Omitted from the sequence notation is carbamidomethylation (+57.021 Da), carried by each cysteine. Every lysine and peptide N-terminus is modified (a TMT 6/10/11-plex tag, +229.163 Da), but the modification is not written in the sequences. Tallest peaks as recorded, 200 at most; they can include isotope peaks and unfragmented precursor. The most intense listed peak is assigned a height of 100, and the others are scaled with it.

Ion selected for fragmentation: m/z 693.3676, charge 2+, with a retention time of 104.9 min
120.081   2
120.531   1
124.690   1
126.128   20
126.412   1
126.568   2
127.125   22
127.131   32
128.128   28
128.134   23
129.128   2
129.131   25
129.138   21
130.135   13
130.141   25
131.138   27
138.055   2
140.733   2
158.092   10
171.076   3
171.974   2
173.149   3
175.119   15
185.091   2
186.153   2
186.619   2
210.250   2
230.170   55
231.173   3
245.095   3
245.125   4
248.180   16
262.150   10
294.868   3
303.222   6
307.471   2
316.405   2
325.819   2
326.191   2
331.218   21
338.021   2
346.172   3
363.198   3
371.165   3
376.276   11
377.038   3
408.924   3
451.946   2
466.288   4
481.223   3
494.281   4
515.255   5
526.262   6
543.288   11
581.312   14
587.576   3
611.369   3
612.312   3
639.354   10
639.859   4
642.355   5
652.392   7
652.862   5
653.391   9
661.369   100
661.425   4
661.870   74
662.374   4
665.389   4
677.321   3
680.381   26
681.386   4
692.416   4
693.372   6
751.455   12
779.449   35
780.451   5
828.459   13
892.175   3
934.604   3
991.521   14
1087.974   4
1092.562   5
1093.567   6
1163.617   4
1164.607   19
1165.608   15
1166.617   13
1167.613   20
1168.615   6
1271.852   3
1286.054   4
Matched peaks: 175.119 y1, 262.150 y2, 363.198 y3, 331.218 b1, 494.281 b2, 581.312 b3, 680.381 b4, 779.449 b5, 158.092 y1-NH3, 245.125 y2-NH3, 346.172 y3-NH3, 543.288 y5-CH4SO, 642.355 y6-CH4SO, 828.459 y8-CH4SO, 991.521 y9-CH4SO, 303.222 a1, 466.288 a2, 751.455 a5, 661.369 prec-CH4SO^2, 693.372 prec^2, 230.170 whole tag, 126.128 reporter, 127.125 reporter, 127.131 reporter, 128.128 reporter, 128.134 reporter, 129.128 reporter, 129.131 reporter, 129.138 reporter, 130.135 reporter, 130.141 reporter, 131.138 reporter, 231.173 whole tag iso1, 661.870 prec-CH4SO^2 iso1, 662.374 prec-CH4SO^2 iso2, 681.386 b4 iso1, 780.451 b5 iso1
ID: TYSVVPM[Oxidation]TSR, probability 99%
Monoisotopic mass: 1384.7223 Da
Backbone bonds with an ion: 8 of 9
Species: Homo sapiens
Measured neutral mass: 1384.721 Da
Stretches of unproven order: P6-M7

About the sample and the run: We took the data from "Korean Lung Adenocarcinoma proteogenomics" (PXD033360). Organism of origin: Homo sapiens. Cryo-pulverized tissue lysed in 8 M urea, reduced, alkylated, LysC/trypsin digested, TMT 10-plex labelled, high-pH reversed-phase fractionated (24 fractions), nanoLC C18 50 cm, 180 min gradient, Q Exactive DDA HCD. Experimental condition: material: lung tissue; clinical group: never-smoker lung adenocarcinoma without EGFR or ALK alteration; extract: tryptic peptides, high-pH reversed-phase fraction, global proteome; fraction: 4. Digestion of the proteins employed trypsin. Spectra were recorded on Q Exactive using HCD fragmentation.